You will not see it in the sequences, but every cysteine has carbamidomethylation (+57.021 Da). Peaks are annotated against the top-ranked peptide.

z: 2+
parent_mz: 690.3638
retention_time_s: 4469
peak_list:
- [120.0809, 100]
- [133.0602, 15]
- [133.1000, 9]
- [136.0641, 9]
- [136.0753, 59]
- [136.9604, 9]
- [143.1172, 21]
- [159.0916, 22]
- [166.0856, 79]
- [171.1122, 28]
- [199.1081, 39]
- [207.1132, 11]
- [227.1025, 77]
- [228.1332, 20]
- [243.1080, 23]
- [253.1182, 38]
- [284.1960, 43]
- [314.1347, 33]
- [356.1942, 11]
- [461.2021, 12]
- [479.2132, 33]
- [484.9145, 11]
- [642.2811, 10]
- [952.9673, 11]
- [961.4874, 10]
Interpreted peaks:
166.0856,y1
253.1182,y2
479.2132,y4
642.2811,y5
171.1122,b2
284.1960,b3
461.2021,y4-18
143.1172,a2
199.1081,internal PE-28
227.1025,internal PE
228.1332,internal VQ
243.1080,internal QN
314.1347,internal PES
356.1942,internal QNI
120.0809,immonium F
136.0753,immonium Y
Candidate peptides: {"GLLVQNIYPESF": 0.99}
Chemical formula: C65H98N14O19
Monoisotopic mass: 1378.7133 Da
Mass error: -0.2 ppm
Bond coverage: 6 of 11
Precursor neutral mass: 1378.713 Da
Specificity: one end was not made by the enzyme
Residues whose order the peaks leave open: G1-L2, V4-I7, P9-E10

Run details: Digestion protease: trypsin. For these measurements the instrument was Q Exactive HF.